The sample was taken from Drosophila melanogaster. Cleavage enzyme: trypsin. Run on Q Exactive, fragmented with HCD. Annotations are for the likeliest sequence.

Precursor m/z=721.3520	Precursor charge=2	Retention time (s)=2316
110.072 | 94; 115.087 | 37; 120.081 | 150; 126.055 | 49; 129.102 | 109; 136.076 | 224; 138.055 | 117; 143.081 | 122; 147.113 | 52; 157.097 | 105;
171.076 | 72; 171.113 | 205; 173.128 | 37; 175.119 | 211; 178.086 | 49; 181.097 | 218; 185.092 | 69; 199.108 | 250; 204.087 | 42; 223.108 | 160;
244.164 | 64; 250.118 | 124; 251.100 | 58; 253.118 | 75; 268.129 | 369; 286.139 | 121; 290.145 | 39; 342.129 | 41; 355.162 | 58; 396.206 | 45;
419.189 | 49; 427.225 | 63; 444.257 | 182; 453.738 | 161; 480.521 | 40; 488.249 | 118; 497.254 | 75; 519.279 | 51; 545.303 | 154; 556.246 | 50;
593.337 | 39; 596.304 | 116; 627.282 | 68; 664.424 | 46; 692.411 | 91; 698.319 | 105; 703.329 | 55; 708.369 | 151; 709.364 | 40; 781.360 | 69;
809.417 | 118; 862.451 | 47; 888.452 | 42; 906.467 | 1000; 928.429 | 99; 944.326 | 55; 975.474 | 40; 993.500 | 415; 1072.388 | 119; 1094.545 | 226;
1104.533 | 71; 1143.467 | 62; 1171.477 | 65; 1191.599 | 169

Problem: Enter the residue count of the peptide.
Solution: 13 amino acid residues.

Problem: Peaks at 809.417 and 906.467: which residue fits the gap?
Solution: The gap is 97.050, which matches proline (P), residue mass 97.053.

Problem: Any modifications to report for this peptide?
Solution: No modification to report.

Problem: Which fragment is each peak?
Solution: 906.467: y8, 993.500: y9, 268.129: internal SPT-H2O, 199.108: internal PT, 1094.545: y10, 136.076: Y immonium, 181.097: internal PT-H2O, 175.119: y1, 171.113: internal PT-CO, 444.257: y4, 1191.599: y11, 453.738: y8++, 223.108: a2, 545.303: y5, 708.369: y6, 286.139: internal SPT, 488.249: y9-H2O++, 809.417: y7, 596.304: y11++, 157.097: internal SP-CO, 497.254: y9++, 185.092: internal SP, 251.100: b2, 396.206: y7-H2O++, 888.452: y8-H2O

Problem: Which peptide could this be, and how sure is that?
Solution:
  YSPTSPTYTPTAR: 99%